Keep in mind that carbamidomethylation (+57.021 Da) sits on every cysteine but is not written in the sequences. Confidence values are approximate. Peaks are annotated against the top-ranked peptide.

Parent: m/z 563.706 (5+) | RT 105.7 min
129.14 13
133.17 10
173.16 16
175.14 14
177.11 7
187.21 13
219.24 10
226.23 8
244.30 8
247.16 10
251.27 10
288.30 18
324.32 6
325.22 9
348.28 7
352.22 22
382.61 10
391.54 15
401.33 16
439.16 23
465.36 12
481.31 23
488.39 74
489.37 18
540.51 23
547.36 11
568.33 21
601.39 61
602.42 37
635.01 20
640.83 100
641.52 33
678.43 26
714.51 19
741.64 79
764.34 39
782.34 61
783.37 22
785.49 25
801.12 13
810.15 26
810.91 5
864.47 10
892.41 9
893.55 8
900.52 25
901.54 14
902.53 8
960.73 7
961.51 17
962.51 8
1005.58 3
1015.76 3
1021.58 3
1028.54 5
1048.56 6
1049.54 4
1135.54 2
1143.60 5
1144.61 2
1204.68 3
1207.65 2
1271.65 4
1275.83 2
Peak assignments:
  175.14 y1
  187.21 a2
  288.30 y2
  324.32 a3
  348.28 b6++
  352.22 b3
  401.33 y3
  465.36 b4
  488.39 y4
  489.37 y4 isotope
  540.51 y14+++ or b10-H2O++
  601.39 y5
  640.83 y17+++
  678.43 y18+++
  714.51 y6
  741.64 y13++
  764.34 b7-H2O
  782.34 b7
  783.37 b7 isotope
  785.49 y7
  801.12 y14-H2O++
  810.15 y14++
  900.52 y8
  901.54 y8 isotope
  960.73 y17++
  1015.76 b18++
  1028.54 y9
  1143.60 y10
  1144.61 y10 isotope
  1207.65 b22++
  1271.65 y11
Peptide candidates: {"TLHLDDSIDSVHPIQDKDAILSILR": 0.99}
PTMs: none; Chemical formula: C123H204N34O41; Theoretical neutral mass: 2813.4923 Da; Share of listed intensity explained: 67%; Bonds covered: 18 of 24; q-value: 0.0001; From protein: Apolipoprotein Bb, tandem duplicate 1 isoform X1 (apobb.1, A0A8M2B7H0)

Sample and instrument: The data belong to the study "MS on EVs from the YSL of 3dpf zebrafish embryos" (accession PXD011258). The material is from Danio rerio. Recorded for this sample: material: extracellular vesicles. Digestion of the proteins employed trypsin. Recorded with HCD fragmentation (instrument: LTQ Orbitrap). MS2 resolution: low (0.5 m/z tolerance).